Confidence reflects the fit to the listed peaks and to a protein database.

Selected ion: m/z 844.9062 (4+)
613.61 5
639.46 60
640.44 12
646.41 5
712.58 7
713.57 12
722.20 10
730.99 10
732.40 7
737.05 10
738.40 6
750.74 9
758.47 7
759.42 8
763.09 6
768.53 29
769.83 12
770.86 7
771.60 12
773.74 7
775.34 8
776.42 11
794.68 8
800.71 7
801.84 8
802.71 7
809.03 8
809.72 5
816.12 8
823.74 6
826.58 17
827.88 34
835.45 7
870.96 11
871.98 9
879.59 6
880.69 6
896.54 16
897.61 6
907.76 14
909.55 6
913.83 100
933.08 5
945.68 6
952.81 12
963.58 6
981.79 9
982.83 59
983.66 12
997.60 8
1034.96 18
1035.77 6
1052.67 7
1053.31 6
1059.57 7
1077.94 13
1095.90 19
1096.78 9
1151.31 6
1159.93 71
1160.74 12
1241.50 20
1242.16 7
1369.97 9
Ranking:
  SDSNLTNPIKAFFHDEFPEQYQEPPGLQK: 0.90
Modifications: none
Calculated mass: 3375.6048 Da
Share of listed intensity explained: 57%
Bond coverage: 9 of 28
From protein: Uncharacterized oxidoreductase YhxD (yhxD, P40398)
Residues: 2-30
Residues whose order the peaks leave open: S1-N7, P8-K10, A11-F17, P18-E19, P24-Q28
Fragment matches:
* 639.46 = y6
* 768.53 = y7
* 896.54 = y8
* 1059.57 = y9
* 769.83 = y19^3
* 732.40 = b7
* 982.83 = b17^2
* 1095.90 = b19^2
* 730.99 = b19^3
* 1159.93 = b20^2
* 1241.50 = b21^2
* 827.88 = b21^3
* 1369.97 = b23^2
* 913.83 = b23^3
* 1077.94 = b28^3
* 879.59 = y8-NH3
* 1052.67 = b10-H2O
* 640.44 = y6+i
* 897.61 = y8+i

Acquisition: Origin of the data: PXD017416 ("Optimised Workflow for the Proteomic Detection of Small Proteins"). This one is from Bacillus subtilis subsp. subtilis str. 168. Experimental condition: strain: 168 trp+; material: cells (intracellular proteins); extract: Arg-C digest; method: LTQ Orbitrap Elite, CID. Fragmentation | CID. Fragment m/z values are accurate only to about 0.5.